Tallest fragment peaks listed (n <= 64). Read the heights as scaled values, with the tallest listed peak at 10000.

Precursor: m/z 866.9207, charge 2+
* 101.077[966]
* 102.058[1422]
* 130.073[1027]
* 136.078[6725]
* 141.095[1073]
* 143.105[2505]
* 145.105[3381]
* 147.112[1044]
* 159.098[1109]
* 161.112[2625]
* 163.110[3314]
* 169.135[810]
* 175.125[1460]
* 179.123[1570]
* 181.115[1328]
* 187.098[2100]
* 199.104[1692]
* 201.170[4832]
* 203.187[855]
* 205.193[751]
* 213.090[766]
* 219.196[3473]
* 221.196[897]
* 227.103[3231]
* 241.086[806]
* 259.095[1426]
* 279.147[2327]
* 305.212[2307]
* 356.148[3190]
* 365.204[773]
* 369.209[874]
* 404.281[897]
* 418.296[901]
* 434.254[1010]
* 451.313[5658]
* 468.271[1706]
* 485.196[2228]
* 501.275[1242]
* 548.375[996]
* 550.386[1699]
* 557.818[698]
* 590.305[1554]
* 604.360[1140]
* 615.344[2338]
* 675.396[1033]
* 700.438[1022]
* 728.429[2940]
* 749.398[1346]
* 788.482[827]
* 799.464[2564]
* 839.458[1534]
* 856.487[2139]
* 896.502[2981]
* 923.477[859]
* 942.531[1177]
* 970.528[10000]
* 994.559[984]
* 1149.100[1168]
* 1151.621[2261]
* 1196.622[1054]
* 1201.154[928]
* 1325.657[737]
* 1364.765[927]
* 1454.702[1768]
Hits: {"[+304.2054]-FYLAGNPEEEYP": 0.99}
Neutral mass: 1731.827 Da
Specificity: one end was not made by the enzyme
Order taken from the database: F1-Y2, P7-E8, Y11-P12
Annotation: 136.078 is immonium Y, 305.212 is whole tag, 615.344 is b2, 700.438 is a3, 728.429 is b3, 799.464 is b4, 856.487 is b5, 942.531 is a6, 970.528 is b6, 1196.622 is b8, 1325.657 is b9, 1454.702 is b10

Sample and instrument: The study's record names Lupinus albus and Lupinus mutabilis. The sample: material: embryonic axes; time: 96 h in vitro culture; medium: Heller medium. Protease used: trypsin. Run on Q Exactive.